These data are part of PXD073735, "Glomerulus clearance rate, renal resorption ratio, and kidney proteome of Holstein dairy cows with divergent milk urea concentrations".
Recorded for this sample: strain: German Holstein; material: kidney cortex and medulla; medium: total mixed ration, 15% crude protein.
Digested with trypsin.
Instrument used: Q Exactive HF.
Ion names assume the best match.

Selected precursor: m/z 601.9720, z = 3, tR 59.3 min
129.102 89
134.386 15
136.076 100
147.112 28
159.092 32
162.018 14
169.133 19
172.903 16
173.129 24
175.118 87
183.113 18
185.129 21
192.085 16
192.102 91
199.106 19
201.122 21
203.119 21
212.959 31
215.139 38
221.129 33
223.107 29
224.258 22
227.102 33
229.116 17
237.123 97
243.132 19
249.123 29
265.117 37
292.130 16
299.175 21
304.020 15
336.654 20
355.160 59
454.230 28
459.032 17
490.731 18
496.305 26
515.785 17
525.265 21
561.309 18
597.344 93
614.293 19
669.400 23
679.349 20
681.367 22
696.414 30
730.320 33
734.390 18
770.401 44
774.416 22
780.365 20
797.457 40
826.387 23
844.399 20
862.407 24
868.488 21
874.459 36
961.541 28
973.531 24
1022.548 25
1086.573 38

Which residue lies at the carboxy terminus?
R = arginine.

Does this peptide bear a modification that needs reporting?
Yes. Modification entry: oxidation on M8.

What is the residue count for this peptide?
Number of residues: 16.

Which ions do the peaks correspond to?
- 175.118: y1
- 496.305: y4
- 597.344: y5
- 299.175: y5++
- 696.414: y6
- 797.457: y7
- 868.488: y8
- 1086.573: y10
- 770.401: y14++
- 265.117: b2
- 237.123: a2
- 355.160: PEQ internal
- 454.230: PEQV internal
- 525.265: PEQVA internal
- 136.076: imm(Y)

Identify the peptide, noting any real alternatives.
* YTPEQVAM[Oxidation]ATVTALHR	0.99

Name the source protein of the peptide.
Fructose-bisphosphate aldolase B (ALDOB, Q3T0S5), residues 244 to 259.

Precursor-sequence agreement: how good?
The theoretical m/z is 601.9734, which gives an error of -2.4 ppm.

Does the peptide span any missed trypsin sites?
None present.